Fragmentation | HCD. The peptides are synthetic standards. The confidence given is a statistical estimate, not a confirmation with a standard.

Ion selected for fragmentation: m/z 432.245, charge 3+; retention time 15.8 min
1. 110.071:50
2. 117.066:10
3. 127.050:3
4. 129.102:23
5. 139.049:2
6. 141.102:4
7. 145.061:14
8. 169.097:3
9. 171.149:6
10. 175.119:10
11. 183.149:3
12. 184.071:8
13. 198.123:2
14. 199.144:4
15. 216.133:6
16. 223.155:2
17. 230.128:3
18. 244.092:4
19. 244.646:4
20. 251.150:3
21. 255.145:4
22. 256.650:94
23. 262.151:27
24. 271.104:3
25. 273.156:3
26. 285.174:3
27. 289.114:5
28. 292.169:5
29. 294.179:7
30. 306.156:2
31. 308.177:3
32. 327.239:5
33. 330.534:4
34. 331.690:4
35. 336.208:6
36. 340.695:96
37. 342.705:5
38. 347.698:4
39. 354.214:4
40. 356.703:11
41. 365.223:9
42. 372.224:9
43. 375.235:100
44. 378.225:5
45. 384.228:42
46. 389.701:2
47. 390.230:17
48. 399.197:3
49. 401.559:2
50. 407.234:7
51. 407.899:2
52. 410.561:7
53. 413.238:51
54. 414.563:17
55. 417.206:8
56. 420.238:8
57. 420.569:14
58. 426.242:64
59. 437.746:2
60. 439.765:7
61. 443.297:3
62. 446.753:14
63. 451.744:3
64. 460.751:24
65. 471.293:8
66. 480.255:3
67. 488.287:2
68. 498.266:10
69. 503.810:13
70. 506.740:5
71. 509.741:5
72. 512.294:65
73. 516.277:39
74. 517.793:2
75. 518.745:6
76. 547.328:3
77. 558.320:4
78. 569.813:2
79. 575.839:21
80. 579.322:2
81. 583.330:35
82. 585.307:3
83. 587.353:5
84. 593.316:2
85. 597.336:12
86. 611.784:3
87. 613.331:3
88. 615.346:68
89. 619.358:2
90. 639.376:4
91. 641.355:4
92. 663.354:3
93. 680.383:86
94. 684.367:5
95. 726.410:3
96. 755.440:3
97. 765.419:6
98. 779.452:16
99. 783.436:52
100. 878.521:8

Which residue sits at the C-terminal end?
R, that is, arginine.

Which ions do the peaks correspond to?
110.07 is H immonium, 117.07 is a2, 127.05 is b2-H2O, 141.10 is PA-CO internal, 145.06 is b2, 169.10 is PA internal, 171.15 is VV-CO internal, 175.12 is y1, 184.07 is b3-H2O, 198.12 is SK-H2O internal, 199.14 is VV internal, 216.13 is SK internal, 223.16 is HL-CO internal, 251.15 is HL internal, 255.15 is GSK-H2O internal, 256.65 is y4²⁺, 262.15 is y2, 271.10 is b4-H2O, 273.16 is GSK internal, 289.11 is b4, 292.17 is y5²⁺, 306.16 is PAH internal, 308.18 is b7²⁺, 327.24 is KVV internal, 331.69 is y6-H2O²⁺, 340.70 is y6²⁺, 347.70 is b8-H2O²⁺, 356.70 is b8²⁺, 365.22 is y10³⁺, 372.22 is GSKV internal, 375.24 is y3, 384.23 is y11³⁺, 390.23 is y7²⁺, 399.20 is b5-H2O, 413.24 is y12³⁺, 417.21 is b5, 426.24 is precursor-H2O³⁺, 439.77 is y8²⁺, 451.74 is b10-H2O²⁺, 460.75 is b10²⁺, 498.27 is b6-H2O, 503.81 is y9²⁺, 512.29 is y4, 516.28 is b6, 547.33 is y10²⁺, 575.84 is y11²⁺, 583.33 is y5, 587.35 is a7, 597.34 is b7-H2O, 615.35 is b7, 619.36 is y12²⁺, 663.35 is y6-NH3, 680.38 is y6, 755.44 is a9, 765.42 is b9-H2O, 779.45 is y7, 783.44 is b9, 878.52 is y8

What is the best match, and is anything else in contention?
GSGSKVVPAHLSR
How sure: confident, 99%